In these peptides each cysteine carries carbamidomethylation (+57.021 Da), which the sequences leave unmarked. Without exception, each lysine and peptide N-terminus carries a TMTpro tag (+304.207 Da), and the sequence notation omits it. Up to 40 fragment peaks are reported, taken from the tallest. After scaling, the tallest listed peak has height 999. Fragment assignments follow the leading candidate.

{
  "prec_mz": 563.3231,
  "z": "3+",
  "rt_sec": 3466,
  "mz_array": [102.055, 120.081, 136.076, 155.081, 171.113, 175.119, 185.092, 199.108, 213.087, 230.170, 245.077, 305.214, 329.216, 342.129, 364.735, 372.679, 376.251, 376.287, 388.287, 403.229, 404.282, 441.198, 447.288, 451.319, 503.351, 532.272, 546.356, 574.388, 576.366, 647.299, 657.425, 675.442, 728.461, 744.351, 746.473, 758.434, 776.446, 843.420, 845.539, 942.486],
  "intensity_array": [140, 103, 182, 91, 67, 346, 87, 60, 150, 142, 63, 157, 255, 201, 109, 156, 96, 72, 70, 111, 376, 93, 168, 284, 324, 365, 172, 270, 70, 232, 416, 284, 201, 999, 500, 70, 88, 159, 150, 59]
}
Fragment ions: 175.119 is y1 +R, 403.229 is y3 +VE, 532.272 is y4 +E, 647.299 is y5 +D, 744.351 is y6 +P, 372.679 is y6 2+, 843.420 is y7 +V, 942.486 is y8 +V, 404.282 is b1 +V, 503.351 is b2 +V, 574.388 is b3 +A, 675.442 is b4 +T, 746.473 is b5 +A, 845.539 is b6 +V, 657.425 is b4-H2O, 728.461 is b5-H2O, 376.287 is a1, 171.113 is int(VA), 185.092 is int(PD-CO), 213.087 is int(PD), 245.077 is int(DE), 342.129 is int(PDE), 441.198 is int(VPDE), 102.055 is immonium E, 305.214 is tag ion
Candidates:
1. VVATAVVPDEVER (99%)
Mods: only the fixed ones
Calculated mass: 1686.9477 Da
Precursor error: -0.1 ppm
Backbone bonds with an ion: 11 of 12
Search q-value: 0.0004
Measured neutral mass: 1686.947 Da
Residues the ladder does not order: V11-E12

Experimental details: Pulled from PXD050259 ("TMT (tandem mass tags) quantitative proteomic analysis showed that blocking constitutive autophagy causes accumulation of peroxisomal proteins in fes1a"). Organism of origin: Arabidopsis thaliana. Sample conditions: material: seedlings; medium: MS solid medium. Digestion of the proteins employed trypsin. The spectra come from Q Exactive HF, and fragmentation was by HCD.